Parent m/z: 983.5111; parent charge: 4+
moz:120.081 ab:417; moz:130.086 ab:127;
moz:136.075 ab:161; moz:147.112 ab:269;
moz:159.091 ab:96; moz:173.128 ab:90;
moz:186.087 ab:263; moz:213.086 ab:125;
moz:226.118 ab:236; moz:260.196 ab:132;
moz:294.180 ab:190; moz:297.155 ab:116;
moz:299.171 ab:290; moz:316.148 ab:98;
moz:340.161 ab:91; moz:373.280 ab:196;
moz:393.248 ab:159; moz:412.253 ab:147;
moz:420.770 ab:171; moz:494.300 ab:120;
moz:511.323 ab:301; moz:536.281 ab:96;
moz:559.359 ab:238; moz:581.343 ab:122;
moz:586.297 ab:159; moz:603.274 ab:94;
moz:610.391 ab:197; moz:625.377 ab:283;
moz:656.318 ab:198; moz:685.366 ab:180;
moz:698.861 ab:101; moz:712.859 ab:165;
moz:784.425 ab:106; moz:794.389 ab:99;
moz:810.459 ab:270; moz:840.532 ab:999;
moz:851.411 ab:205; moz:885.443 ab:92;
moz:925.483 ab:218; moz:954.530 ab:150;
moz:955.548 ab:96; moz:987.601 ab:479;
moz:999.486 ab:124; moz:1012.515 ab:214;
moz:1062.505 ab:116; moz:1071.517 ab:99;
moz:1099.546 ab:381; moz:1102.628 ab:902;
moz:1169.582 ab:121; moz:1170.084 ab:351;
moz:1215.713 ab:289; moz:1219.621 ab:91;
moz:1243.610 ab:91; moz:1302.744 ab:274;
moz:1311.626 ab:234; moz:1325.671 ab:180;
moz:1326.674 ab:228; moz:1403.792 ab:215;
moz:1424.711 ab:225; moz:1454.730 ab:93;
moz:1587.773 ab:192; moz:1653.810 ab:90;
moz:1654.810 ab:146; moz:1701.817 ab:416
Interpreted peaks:
- 120.08: imm(F)
- 130.09: y1-NH3
- 136.08: imm(Y)
- 147.11: y1
- 159.09: imm(W)
- 186.09: internal-GQ
- 213.09: internal-PD
- 226.12: internal-PQ
- 260.20: y2
- 297.16: internal-PQA
- 299.17: internal-IGQ
- 316.15: internal-SLD
- 340.16: internal-NPQ
- 373.28: y3
- 412.25: y7-NH3++
- 420.77: y7++
- 494.30: y8++
- 559.36: y4
- 581.34: internal-PALWL
- 603.27: internal-PDIYN
- 625.38: b5
- 656.32: b12++
- 712.86: b13++
- 794.39: b14++
- 810.46: b7
- 840.53: y7
- 851.41: b15++
- 925.48: b8
- 987.60: y8
- 999.49: b18++
- 1012.52: b9
- 1062.51: b20-H2O++
- 1071.52: b20++
- 1099.55: b10
- 1102.63: y9
- 1169.58: b22-H2O++
- 1215.71: y10
- 1302.74: y11
- 1311.63: b12
- 1403.79: y12
- 1424.71: b13
- 1587.77: b14
- 1701.82: b15
Call: LRQNIGQN(deam)SSPDIYNPQAGSITTATSLDFPALWLLK
Chance of being right: 0.95
Mods: deamidation on N8
Formula: C176H276N46O56
Share of listed intensity explained: 76%
Cleavages seen: 21 of 35
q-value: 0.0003
Source protein: Glycinin G2 (GY2, P04405)
Position in protein: 311-346
Precursor neutral mass: 3930.015 Da

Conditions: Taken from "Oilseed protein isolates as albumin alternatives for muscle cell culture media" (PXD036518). Experimental condition: organism: Glycine max; material: soybean protein isolate; extract: alkaline extraction, acid precipitation, soluble at pH 7.2, ultrafiltration 3 kDa. Cleavage enzyme: trypsin. Acquisition: HCD on Orbitrap Exploris 480.